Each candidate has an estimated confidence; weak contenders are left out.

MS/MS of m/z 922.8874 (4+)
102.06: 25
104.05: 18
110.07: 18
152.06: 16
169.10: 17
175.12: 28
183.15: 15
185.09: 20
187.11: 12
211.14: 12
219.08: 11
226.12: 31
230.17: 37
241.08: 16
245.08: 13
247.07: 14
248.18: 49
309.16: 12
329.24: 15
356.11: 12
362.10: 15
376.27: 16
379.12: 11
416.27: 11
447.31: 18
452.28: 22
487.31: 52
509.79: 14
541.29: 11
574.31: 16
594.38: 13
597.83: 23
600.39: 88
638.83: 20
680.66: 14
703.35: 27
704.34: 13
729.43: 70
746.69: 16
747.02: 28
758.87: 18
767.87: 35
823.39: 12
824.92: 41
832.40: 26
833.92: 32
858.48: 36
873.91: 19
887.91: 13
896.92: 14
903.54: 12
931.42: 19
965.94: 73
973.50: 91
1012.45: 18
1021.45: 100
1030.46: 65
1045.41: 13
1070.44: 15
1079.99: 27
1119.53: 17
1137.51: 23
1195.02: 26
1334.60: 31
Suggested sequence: [TMT6plex]-VSALEEDMDDVES[Phospho]S[Phospho]EEEEEEDEK[TMT6plex]LER
Chance of being right: 99%
Mods: a TMT 6/10/11-plex tag on the N-terminus, phosphorylation on S13, phosphorylation on S14 and a TMT 6/10/11-plex tag on K23; Molecular formula: C138[13C]8H234N32[15N]2O70P2S; Monoisotopic mass: 3687.5201 Da; Matched intensity: 48%; Bond coverage: 17 of 25; Source protein: Pre-mRNA-splicing factor 38A (PRPF38A, Q8NAV1); Order not shown by the fragments: M8-D10, V11-S14, E22-E25
Ion assignments: y1 = 175.12; y5 = 903.54; y5²⁺ = 452.28; y6²⁺ = 509.79; y7²⁺ = 574.31; y8²⁺ = 638.83; y9²⁺ = 703.35; y10²⁺ = 767.87; y11²⁺ = 832.40; y12²⁺ = 896.92; b1 = 329.24; b2 = 416.27; b3 = 487.31; b4 = 600.39; b5 = 729.43; b6 = 858.48; b7 = 973.50; b10 = 1334.60; y10-H2O²⁺ = 758.87; y11-H2O²⁺ = 823.39; y12-H2O²⁺ = 887.91; y13-H3PO4²⁺ = 931.42; internal DM-CO = 219.08; internal ED = 245.08; internal DM = 247.07; internal DMD = 362.10; imm E = 102.06; imm M = 104.05; whole tag = 230.17

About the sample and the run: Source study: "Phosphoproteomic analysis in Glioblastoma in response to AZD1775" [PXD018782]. Biological source: Homo sapiens. Sample conditions: strain: patient-derived xenograft line GBM84; material: glioblastoma xenograft tumour tissue; health: glioblastoma; method: TMT6plex labelling. Digestion of the proteins employed trypsin. Fragmentation used: HCD.